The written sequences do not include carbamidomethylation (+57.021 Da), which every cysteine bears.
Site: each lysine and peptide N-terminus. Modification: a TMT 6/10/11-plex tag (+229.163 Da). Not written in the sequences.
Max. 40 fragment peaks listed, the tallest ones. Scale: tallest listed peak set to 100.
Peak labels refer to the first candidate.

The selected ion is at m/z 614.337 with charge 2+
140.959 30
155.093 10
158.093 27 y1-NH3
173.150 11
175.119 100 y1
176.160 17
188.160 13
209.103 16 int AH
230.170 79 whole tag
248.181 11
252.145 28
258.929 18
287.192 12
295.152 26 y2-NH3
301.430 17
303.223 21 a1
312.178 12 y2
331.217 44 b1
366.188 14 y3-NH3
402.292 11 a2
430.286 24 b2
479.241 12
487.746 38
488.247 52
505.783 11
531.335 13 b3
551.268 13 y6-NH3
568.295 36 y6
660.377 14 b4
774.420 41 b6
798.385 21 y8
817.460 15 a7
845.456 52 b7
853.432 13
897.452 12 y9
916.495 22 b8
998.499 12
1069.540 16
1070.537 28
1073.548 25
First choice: TVTEGGAAHR (99%)
Modifications: only the fixed ones
Share of listed intensity explained: 62%
Bonds covered: 8 of 9
Source protein: Neurabin-2 (Ppp1r9b, Q6R891)
Protein's organism: Mus musculus

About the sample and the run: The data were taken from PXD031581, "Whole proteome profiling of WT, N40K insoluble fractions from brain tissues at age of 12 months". Sample source (organism): Mus musculus. Sample conditions: run type: fraction series; material: hippocampus; time: 12 months of age; extract: RIPA-insoluble fraction (8 M urea, 2% SDS); tmt mix: wild type and N40K transgenic; fraction: 25. The digesting enzyme was trypsin. Recorded with HCD fragmentation (instrument: Q Exactive HF).